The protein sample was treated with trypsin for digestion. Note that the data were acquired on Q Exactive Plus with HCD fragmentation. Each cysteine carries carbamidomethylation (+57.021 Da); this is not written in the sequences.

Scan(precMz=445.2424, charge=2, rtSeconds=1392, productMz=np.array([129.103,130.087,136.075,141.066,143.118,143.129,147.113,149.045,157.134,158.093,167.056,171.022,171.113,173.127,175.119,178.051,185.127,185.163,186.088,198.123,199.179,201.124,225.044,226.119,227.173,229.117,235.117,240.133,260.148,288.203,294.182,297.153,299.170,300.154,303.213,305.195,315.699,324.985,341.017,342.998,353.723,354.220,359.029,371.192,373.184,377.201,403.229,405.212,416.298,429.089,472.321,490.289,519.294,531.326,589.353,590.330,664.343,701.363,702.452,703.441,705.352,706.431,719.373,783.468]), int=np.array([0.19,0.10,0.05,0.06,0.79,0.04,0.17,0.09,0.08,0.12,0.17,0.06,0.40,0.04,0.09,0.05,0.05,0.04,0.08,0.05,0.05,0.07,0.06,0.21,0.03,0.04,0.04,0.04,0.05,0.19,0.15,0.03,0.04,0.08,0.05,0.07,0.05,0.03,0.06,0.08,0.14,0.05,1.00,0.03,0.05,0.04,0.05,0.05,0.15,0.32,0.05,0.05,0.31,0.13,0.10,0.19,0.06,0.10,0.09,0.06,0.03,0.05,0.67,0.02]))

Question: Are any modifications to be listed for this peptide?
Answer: None to report.

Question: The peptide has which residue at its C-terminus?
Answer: Lysine, K.

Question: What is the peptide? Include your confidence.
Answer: AVEAPQFK
ID confidence: firm

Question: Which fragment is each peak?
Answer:
- a(2), 143.118
- y(6), 719.373
- b(2), 171.113
- y(4), 519.294
- y(5), 590.330
- y(1)-H2O, 129.103
- y(1), 147.113
- y(2), 294.182
- y(6)-H2O, 701.363
- y(1)-NH3, 130.087
- b(3), 300.154
- y(3)-NH3, 405.212
- y(4)^2, 260.148
- b(4), 371.192

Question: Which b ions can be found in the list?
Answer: b2, b3 and b4.

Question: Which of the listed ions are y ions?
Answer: y1, y2, y4, y5 and y6.

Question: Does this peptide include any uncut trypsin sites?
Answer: The peptide contains none.

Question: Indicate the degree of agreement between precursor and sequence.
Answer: That is an error of -0.3 ppm, since the calculated m/z is 445.2425.